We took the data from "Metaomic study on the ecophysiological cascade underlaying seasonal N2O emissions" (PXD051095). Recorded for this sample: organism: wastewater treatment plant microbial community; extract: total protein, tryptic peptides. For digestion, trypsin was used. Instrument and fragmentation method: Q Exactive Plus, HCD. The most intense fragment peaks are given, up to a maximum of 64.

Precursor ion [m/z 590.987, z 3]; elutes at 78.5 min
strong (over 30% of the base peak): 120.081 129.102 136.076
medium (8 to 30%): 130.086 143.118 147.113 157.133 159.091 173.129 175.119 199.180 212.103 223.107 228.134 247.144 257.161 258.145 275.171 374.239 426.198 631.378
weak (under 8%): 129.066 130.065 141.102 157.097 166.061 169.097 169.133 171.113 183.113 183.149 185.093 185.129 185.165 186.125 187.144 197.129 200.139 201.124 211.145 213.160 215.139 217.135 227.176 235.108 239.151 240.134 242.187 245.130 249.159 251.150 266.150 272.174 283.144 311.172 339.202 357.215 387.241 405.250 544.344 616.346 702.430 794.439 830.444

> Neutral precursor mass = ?
1769.939 Da. Working: subtract the proton mass 1.00728 from the m/z, then multiply by 3.

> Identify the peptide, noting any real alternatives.
1. KLYPNVDFYSGIVQK	99%

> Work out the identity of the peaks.
y1 147.11
y2 275.17
y3 374.24
y5 544.34
y6 631.38
y7 794.44
b2 242.19
b3 405.25
b5 616.35
b7 830.44
y1-H2O 129.10
y1-NH3 130.09
y2-H2O 257.16
y2-NH3 258.15
y3-NH3 357.22
b3-H2O 387.24
GI-CO internal 143.12
GI internal 171.11
IV-CO internal 185.17
VQ-CO internal 200.14
PN internal 212.10
IV internal 213.16
VQ internal 228.13
PNV internal 311.17
PNVD internal 426.20
imm(F) 120.08
imm(Y) 136.08

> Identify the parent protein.
Citrate synthase (ACCUM_3369, A0A5S4EPA2, Candidatus Accumulibacter), residues 360 to 374; number of other genes with the same peptide: 2.

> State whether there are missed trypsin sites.
The sequence shows 1: after K1.